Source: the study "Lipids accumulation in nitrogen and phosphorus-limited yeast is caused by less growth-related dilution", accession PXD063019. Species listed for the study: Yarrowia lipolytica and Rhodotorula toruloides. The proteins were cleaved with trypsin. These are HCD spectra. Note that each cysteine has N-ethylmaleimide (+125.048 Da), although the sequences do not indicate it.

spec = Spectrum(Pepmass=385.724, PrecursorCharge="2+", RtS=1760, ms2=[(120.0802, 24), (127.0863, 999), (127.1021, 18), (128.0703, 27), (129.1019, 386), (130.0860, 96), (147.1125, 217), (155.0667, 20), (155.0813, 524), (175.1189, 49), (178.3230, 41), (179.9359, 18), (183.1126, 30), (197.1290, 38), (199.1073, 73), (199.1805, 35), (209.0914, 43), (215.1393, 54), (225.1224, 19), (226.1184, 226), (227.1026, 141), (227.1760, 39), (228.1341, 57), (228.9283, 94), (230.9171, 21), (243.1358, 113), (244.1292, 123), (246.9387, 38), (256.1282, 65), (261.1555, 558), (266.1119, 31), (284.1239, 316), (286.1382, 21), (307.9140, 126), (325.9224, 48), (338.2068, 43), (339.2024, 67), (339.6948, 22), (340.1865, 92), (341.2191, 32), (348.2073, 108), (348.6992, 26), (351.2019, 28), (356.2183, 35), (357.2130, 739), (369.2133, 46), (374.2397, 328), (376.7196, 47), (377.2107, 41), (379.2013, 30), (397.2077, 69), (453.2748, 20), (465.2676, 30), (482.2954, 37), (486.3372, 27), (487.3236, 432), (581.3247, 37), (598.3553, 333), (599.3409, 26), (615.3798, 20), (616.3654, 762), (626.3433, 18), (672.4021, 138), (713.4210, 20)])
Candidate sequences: {"GPEILNK": 0.50, "GPELLNK": 0.50}
The I/L forms fit the peaks equally well.
Peaks accounted for (first sequence): 127.0863 [a2]; 129.1019 [y1-H2O]; 130.0860 [y1-NH3]; 147.1125 [y1]; 155.0813 [b2]; 199.1073 [internal-PE-CO]; 199.1805 [internal-IL-CO]; 209.0914 [internal-PE-H2O]; 215.1393 [internal-EI-CO]; 225.1224 [internal-EI-H2O]; 227.1026 [internal-PE]; 227.1760 [internal-IL]; 228.1341 [internal-LN]; 243.1358 [internal-EI]; 244.1292 [y2-NH3]; 256.1282 [a3]; 261.1555 [y2]; 266.1119 [b3-H2O]; 284.1239 [b3]; 338.2068 [internal-EIL-H2O]; 340.1865 [internal-PEI]; 341.2191 [internal-ILN]; 348.2073 [y6-H2O++]; 348.6992 [y6-NH3++]; 356.2183 [internal-EIL]; 357.2130 [y6++]; 369.2133 [a4]; 374.2397 [y3]; 376.7196 [parent-H2O++]; 377.2107 [parent-NH3++]; 379.2013 [b4-H2O]; 397.2077 [b4]; 487.3236 [y4]; 598.3553 [y5-H2O]; 599.3409 [y5-NH3]; 616.3654 [y5]; 713.4210 [y6]